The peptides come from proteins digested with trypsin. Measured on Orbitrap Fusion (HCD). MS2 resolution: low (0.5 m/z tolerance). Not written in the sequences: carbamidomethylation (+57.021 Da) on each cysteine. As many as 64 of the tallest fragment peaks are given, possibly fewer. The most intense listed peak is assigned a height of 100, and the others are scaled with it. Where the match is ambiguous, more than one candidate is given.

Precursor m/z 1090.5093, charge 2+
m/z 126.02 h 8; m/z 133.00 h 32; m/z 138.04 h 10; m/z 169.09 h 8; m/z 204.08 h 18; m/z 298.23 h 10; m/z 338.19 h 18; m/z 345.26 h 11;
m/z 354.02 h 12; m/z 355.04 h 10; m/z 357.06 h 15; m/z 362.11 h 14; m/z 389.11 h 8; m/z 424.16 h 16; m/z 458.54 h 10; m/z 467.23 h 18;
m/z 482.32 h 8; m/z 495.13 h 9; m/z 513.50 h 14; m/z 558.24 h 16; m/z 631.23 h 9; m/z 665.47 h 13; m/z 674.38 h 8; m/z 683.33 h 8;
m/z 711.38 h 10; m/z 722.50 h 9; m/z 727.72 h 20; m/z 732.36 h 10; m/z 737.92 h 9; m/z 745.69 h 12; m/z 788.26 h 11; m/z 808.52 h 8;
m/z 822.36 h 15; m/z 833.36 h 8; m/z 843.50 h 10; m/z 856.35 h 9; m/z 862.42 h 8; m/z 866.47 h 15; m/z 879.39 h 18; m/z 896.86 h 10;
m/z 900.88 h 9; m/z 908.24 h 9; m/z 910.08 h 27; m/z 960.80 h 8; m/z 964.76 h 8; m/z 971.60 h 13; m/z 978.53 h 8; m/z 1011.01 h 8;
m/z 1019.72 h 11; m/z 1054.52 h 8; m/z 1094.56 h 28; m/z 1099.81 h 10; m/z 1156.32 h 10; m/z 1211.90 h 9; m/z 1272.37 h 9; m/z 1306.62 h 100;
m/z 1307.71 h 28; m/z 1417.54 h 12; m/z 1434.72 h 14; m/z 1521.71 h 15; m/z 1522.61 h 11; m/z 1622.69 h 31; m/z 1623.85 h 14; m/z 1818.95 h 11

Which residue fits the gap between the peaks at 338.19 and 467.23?
The separation is 129.04, consistent with glutamate (E) at residue mass 129.04.

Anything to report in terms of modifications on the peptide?
None.

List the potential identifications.
SNCPVTSQPDWGSVVVEYR
Confidence: 99%
Next best: none in contention

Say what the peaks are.
338.19 is y2, 362.11 is b3, 467.23 is y3, 558.24 is b5, 631.23 is a6, 665.47 is y5, 833.36 is y7-18, 856.35 is b8-18, 910.08 is y16^2+, 1094.56 is y9, 1306.62 is y11, 1307.71 is y11 13C, 1434.72 is y12, 1521.71 is y13, 1522.61 is y13 13C, 1622.69 is y14, 1623.85 is y14 13C, 1818.95 is y16

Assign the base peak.
That peak, m/z 1306.62, is y11: the last 11 residues (PDWGSVVVEYR), charge 1+.

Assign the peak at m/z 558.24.
The ion observed at m/z 558.24 is b5. It represents the first 5 residues (SNCPV), charge 1+.

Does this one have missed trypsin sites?
Count: 0.

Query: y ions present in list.
y2, y3, y5, y9, y11, y12, y13, y14 and y16.